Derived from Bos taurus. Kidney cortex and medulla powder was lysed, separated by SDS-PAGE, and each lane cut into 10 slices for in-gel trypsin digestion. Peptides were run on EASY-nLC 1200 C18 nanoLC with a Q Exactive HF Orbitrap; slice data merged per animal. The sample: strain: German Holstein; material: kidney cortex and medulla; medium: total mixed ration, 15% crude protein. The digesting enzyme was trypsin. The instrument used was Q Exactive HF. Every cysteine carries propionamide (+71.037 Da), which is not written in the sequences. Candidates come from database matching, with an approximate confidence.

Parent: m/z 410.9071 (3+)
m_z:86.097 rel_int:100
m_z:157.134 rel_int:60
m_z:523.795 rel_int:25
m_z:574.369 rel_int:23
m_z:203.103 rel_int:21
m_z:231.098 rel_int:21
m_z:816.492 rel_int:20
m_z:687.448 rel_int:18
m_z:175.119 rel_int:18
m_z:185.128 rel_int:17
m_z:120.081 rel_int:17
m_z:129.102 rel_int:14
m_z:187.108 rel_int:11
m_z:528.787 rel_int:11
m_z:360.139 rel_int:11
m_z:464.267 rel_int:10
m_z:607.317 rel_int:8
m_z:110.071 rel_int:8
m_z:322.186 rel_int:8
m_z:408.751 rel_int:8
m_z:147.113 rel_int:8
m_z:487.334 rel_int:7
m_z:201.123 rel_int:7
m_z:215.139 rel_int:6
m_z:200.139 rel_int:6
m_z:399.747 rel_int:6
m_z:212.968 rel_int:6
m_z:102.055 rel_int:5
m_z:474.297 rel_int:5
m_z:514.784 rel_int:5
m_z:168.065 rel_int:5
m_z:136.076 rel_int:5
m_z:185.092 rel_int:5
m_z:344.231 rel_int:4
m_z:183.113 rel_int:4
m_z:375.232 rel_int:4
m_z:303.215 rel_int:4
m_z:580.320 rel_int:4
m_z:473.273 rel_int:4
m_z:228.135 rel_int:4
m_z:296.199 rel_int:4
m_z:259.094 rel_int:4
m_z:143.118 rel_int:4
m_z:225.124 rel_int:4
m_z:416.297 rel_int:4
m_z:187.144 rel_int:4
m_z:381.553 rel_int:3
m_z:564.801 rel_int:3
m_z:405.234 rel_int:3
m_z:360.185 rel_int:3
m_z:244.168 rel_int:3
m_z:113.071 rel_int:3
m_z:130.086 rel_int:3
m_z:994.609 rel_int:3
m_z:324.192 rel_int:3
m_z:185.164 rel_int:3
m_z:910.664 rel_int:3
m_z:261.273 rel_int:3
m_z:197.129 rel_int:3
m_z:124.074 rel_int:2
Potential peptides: {"ALTEELSALKR": 0.99}
Modified residues: none | Chemical formula: C53H95N15O18 | Theoretical neutral mass: 1229.6980 Da | Mass error: +1.2 ppm | Intensity explained: 72% | Bond coverage: 9 of 10 | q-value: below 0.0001 | Precursor neutral mass: 1229.699 Da
Annotated peaks:
86.10: imm. L/I
157.13: a2
523.80: y9++
574.37: y5
203.10: int TE-CO
231.10: int TE
816.49: y7
687.45: y6
175.12: y1
185.13: b2
360.14: int TEE
464.27: y8-H2O++
408.75: y7++
487.33: y4
201.12: int LS
215.14: int LT
200.14: y3-NH3++
399.75: y7-H2O++
102.06: imm. E
514.78: y9-H2O++
344.23: y6++
183.11: int LS-H2O
303.22: y2
473.27: y8++
259.09: int EE
416.30: y3
187.14: int LT-CO
405.23: precursor-NH3+++
244.17: y4++
197.13: int LT-H2O